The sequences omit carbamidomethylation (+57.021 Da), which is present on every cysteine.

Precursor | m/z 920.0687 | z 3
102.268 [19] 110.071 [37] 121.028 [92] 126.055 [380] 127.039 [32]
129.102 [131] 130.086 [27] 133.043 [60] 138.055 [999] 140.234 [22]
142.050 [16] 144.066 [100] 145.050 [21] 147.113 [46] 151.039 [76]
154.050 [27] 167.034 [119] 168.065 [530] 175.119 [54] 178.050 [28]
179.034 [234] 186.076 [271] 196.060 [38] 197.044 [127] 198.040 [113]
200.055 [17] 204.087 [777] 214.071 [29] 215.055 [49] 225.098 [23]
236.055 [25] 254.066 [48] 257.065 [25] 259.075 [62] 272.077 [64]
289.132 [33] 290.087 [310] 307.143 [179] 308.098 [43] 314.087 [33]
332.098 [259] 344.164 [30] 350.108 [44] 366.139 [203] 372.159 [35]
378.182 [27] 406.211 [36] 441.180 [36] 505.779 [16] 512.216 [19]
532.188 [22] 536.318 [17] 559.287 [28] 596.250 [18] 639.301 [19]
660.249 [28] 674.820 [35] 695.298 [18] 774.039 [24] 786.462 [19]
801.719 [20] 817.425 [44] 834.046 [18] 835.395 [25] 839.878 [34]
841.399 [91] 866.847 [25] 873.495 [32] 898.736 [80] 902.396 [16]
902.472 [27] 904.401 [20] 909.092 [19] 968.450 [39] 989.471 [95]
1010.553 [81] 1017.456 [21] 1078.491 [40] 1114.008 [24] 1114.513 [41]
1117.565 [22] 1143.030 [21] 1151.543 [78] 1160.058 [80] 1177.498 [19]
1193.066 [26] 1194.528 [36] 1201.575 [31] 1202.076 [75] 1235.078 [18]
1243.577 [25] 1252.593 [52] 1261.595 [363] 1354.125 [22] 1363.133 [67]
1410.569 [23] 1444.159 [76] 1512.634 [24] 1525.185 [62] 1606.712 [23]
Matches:
- [-17.0265]-QM[+15.9949]ICAGYKEGGTDACKGDSGGPLVCK 90%
Formula: C112H180N32O41S4
Bond coverage: 16 of 25
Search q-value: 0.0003
Protein: Plasma kallikrein (Klkb1, P26262)
Residues: 560-585
Taxon: Mus musculus
Annotation:
y1-H2O: 129.10
y1-NH3: 130.09
C(cam) immonium: 133.04
y1: 147.11
b2: 259.08
y2-H2O: 289.13
y2: 307.14
a3: 344.16
b3: 372.16
y3: 406.21
b4: 532.19
y11++: 559.29
b6-CH4SO: 596.25
y12++: 639.30
b6: 660.25
y13++: 674.82
y8: 817.43
y24+++: 834.05
y17++: 839.88
precursor-CH4SO+++: 898.74
y18++: 904.40
y19++: 968.45
y10: 989.47
y21++: 1078.49
y22++: 1114.01
y22++ isotope: 1114.51
y11: 1117.57
b13: 1410.57

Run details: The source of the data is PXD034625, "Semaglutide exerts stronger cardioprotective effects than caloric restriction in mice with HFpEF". Species: Mus musculus. Sample conditions: material: blood plasma. Digestion of the proteins employed trypsin. Fragmentation | HCD.